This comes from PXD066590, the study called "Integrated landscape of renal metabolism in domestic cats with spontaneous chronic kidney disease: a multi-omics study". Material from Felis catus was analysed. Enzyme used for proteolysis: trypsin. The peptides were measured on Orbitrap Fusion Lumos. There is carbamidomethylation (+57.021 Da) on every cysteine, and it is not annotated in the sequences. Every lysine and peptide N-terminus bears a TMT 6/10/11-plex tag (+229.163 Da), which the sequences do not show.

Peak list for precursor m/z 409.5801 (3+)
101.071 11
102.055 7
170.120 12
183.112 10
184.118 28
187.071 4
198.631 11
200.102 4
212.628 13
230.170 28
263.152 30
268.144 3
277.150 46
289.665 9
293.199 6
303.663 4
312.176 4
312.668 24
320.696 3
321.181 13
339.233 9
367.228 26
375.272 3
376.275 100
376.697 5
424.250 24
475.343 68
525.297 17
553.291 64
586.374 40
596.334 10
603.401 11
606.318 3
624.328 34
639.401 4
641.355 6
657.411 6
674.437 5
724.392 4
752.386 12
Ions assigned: Q immonium = 101.071; E immonium = 102.055; b1^2 = 184.118; internal GE = 187.071; internal AQ = 200.102; b2^2 = 212.628; whole tag = 230.170; b3-18^2 = 268.144; b3^2 = 277.150; b4-18^2 = 303.663; b4^2 = 312.668; a1 = 339.233; b1 = 367.228; y1 = 376.275; b5^2 = 376.697; b2 = 424.250; y2 = 475.343; a3 = 525.297; b3 = 553.291; y3-17 = 586.374; a4 = 596.334; y3 = 603.401; b4-18 = 606.318; b4 = 624.328; y4-17 = 657.411; y4 = 674.437; a5 = 724.392; b5 = 752.386
Possible sequences:
* HGEAQVK | 0.99
Modifications: only the fixed ones
Formula: C48[13C]8H93N13[15N]2O15
Precursor mass error: +0.0 ppm
Intensity explained: 85%
Bonds covered: 6 of 6
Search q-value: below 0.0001
Protein: Phosphoglycerate mutase (PGAM1, A0ABI7Y6N8)
Location: 185-191
Taxon: Felis catus
Measured neutral mass: 1225.718 Da
Residues the ladder does not order: none